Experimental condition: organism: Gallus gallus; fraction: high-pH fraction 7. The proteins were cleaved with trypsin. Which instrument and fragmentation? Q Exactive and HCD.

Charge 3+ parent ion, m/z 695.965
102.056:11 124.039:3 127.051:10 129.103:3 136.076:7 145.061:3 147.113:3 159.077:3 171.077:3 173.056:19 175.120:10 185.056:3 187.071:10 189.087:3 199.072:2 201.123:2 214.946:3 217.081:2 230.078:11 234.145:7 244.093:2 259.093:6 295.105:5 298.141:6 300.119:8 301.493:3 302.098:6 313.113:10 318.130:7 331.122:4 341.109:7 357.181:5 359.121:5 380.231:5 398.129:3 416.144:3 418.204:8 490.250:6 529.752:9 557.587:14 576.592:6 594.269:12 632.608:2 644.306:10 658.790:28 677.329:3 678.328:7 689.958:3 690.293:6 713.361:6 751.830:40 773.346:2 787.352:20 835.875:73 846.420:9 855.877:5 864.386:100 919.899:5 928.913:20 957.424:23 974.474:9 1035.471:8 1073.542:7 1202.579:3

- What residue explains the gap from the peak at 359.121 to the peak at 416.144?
  Taking the difference yields 57.023, in agreement with glycine (G), residue mass 57.021.

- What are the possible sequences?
  * GDGEGPAWEEEREPEGGER	99%

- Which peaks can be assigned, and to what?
  175.12: y1, 418.20: y4, 644.31: y6, 773.35: y7, 529.75: y9++, 594.27: y10++, 658.79: y11++, 751.83: y12++, 787.35: y13++, 835.88: y14++, 864.39: y15++, 928.91: y16++, 957.42: y17++, 173.06: b2, 230.08: b3, 359.12: b4, 416.14: b5, 855.88: y15-NH3++, 919.90: y16-H2O++, 341.11: b4-H2O, 398.13: b5-H2O, 145.06: a2, 689.96: prec-H2O+++, 690.29: prec-NH3+++, 159.08: int(GE-CO), 187.07: int(GE), 244.09: int(GEG), 259.09: int(EE), 302.10: int(DGE), 102.06: immonium E

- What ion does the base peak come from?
  The identity of the m/z 864.386 peak is y15++: the last 15 residues (GPAWEEEREPEGGER), charge 2+.

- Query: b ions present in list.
  b2, b3, b4 and b5.

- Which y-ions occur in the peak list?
  y1, y4, y6, y7, y9, y10, y11, y12, y13, y14, y15, y16 and y17.